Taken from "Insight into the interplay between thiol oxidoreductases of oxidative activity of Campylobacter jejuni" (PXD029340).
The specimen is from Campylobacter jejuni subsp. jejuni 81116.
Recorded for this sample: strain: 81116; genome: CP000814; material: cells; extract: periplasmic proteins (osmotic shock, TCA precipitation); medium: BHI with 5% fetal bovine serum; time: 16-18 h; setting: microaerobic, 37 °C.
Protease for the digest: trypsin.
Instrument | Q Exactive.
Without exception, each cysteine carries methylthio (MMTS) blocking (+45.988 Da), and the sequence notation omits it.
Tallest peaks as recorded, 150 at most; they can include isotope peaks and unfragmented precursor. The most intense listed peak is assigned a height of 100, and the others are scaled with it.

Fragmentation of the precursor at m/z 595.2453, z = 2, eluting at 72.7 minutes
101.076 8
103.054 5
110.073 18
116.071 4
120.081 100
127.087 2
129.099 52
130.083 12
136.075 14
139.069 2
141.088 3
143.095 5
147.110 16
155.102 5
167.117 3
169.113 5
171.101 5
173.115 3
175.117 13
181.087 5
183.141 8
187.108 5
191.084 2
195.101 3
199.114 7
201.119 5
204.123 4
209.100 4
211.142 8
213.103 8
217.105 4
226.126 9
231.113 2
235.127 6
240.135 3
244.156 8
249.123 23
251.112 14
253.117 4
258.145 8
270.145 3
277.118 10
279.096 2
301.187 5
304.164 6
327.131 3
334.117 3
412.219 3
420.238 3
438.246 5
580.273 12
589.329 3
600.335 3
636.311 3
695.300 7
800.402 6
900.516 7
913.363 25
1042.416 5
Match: FESMDFEER (confidence 99%)
Molecular formula: C51H72N12O19S | Calculated mass: 1188.4757 Da | Error: +0.3 ppm | Backbone bonds with an ion: 6 of 8 | Residues the ladder does not order: S3-M4, F6-E7
Annotated peaks: 120.081 -> Imm-F | 175.117 -> y1 | 249.123 -> a2 | 277.118 -> b2 | 304.164 -> y2 | 580.273 -> y4 | 695.300 -> y5 | 913.363 -> y7 | 1042.416 -> y8